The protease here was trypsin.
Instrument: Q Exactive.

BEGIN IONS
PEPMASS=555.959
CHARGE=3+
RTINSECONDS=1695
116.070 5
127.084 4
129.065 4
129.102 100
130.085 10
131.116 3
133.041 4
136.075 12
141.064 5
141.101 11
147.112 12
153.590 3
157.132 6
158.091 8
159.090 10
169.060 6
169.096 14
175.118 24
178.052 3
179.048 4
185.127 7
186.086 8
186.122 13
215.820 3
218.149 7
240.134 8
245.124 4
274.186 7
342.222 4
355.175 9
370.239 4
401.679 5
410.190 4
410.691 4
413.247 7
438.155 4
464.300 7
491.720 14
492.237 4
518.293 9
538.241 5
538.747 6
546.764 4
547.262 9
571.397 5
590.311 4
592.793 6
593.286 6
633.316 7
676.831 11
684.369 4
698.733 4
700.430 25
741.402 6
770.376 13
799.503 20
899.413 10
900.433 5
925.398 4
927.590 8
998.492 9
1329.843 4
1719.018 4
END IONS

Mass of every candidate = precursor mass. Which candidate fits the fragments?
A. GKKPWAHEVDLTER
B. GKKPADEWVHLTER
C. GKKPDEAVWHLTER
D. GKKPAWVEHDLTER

D. Matched b and y ions by option: 6 for A, 5 for B, 4 for C and 9 for D.

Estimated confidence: 0.99
Peak assignments: [(175.118, "y1 +R"), (518.293, "y4 +LTE"), (633.316, "y5 +D"), (770.376, "y6 +H"), (899.413, "y7 +E"), (998.492, "y8 +V"), (592.793, "y9²⁺ +W"), (676.831, "y11²⁺ +PA"), (186.122, "b2 +GK"), (158.091, "y1-NH3"), (169.096, "b2-NH3"), (464.300, "b5-H2O"), (355.175, "internal PAW"), (159.090, "immonium W")]
Another precursor seems to contribute: GQKVEAIVLR (2+), giving b2 186.086, b4 413.247, y6 700.430, y7 799.503, y8 927.590